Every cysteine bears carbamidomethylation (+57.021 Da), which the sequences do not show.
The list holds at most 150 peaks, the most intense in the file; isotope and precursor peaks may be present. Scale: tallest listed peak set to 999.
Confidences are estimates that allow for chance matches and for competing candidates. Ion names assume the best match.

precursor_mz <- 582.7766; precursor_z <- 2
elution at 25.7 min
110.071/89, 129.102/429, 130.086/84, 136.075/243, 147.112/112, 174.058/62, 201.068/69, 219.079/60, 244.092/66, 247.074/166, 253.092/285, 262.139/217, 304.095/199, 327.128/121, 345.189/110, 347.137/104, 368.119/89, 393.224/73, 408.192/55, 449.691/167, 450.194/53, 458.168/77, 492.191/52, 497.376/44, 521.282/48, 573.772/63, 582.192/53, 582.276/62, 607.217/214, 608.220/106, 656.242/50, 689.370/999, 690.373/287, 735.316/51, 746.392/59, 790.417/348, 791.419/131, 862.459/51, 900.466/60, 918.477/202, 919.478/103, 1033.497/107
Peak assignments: 393.224 -> y3 +AFR, 521.282 -> y4 +Q, 689.370 -> y6 +PA, 345.189 -> y6(2+), 790.417 -> y7 +T, 918.477 -> y9 +GA, 1033.497 -> y10 +D, 247.074 -> b2 +MD, 304.095 -> b3 +G, 900.466 -> y9-H2O, 458.168 -> b5-H2O, 219.079 -> a2, 573.772 -> precursor-H2O(2+), 244.092 -> int DGA, 690.373 -> y6+i, 791.419 -> y7+i, 919.478 -> y9+i
Peptide: MDGATPAQAFR
Assignment confidence: 0.99
Lower-ranked matches: none found
Chemical formula: C49H77N15O16S | Monoisotopic mass: 1163.5393 Da | Precursor error: -0.6 ppm | Matched intensity: 51% | Bond coverage: 7 of 10 | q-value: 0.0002 | Taxon: Mycolicibacterium smegmatis | Order taken from the database: P6-A7, A9-R11

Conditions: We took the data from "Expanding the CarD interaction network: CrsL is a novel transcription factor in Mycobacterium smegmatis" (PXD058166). In terms of species, the sample is from Mycolicibacterium smegmatis. Experimental condition: material: cells; genotype: wild type (untagged); time: stationary phase (24 h); medium: Middlebrook 7H9 with 0.2% glycerol and 0.05% Tween 80; extract: anti-FLAG immunoprecipitation eluate. Enzymatic digestion was performed using trypsin. Spectra were acquired by HCD fragmentation; the instrument was Orbitrap Fusion Lumos.